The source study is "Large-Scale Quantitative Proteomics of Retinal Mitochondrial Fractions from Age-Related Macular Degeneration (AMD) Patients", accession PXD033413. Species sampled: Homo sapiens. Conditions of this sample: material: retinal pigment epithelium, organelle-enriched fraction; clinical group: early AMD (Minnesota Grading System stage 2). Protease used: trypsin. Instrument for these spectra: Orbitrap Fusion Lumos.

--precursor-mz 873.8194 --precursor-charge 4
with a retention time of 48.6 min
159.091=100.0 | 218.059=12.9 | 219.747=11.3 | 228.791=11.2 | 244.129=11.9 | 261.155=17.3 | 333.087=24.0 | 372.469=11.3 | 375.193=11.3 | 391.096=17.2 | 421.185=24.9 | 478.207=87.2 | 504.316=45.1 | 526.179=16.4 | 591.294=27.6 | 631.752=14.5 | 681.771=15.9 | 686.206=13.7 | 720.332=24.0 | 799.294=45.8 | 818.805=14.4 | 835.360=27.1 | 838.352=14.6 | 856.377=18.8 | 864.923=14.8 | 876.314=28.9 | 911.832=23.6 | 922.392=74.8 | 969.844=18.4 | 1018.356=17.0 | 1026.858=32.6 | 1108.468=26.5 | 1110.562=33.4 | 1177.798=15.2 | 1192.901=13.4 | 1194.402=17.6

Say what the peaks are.
W immonium 159.091, b2 218.059, y2-NH3 244.129, y2 261.155, internal DC[+57.0215]G 333.087, y3 421.185, y4 478.207, b5 526.179, y5 591.294, b6 686.206, y6 720.332, b7 799.294, b14++ 818.805, y7 835.360, b15++ 876.314, b16++ 911.832, y8 922.392, b18-NH3++ 1018.356, b18++ 1026.858, y9 1108.468, b21++ 1192.901

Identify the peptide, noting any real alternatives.
C[+57.0215]GNGHC[+57.0215]IPHDNVC[+57.0215]DDADDC[+57.0215]GDWSDELGC[+57.0215]NK
Estimated confidence: secure, 99%